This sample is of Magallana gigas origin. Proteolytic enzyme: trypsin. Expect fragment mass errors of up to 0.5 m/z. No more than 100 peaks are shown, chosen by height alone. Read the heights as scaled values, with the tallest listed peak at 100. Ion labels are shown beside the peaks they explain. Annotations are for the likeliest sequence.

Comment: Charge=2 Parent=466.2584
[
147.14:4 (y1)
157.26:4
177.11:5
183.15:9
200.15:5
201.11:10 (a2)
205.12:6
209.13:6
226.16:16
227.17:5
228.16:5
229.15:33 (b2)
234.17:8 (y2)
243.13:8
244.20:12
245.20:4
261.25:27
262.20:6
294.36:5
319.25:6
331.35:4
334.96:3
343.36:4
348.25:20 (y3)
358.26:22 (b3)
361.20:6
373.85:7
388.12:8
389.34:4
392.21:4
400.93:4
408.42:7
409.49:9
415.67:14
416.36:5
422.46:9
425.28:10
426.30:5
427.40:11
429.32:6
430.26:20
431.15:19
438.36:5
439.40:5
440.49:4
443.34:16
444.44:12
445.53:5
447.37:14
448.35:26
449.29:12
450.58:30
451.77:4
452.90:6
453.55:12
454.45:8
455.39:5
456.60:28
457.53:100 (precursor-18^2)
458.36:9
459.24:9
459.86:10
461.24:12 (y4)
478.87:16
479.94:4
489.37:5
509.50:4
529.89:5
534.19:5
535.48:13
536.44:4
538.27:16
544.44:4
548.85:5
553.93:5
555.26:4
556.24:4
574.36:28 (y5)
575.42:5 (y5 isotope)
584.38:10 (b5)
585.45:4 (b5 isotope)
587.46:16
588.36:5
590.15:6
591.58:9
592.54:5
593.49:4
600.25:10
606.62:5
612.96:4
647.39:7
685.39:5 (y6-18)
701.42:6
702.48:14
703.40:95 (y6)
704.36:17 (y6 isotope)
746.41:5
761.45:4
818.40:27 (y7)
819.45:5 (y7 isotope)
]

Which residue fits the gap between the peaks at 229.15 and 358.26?
The interval measures 129.11 and matches glutamate (E), residue mass 129.04.

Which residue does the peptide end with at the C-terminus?
K = lysine.

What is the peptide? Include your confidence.
IDEILNSK (prob. 0.99)

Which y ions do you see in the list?
y1, y2, y3, y4, y5, y6 and y7.

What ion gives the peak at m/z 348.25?
At m/z 348.25 the ion is y3, which denotes the last 3 residues (NSK), charge 1+.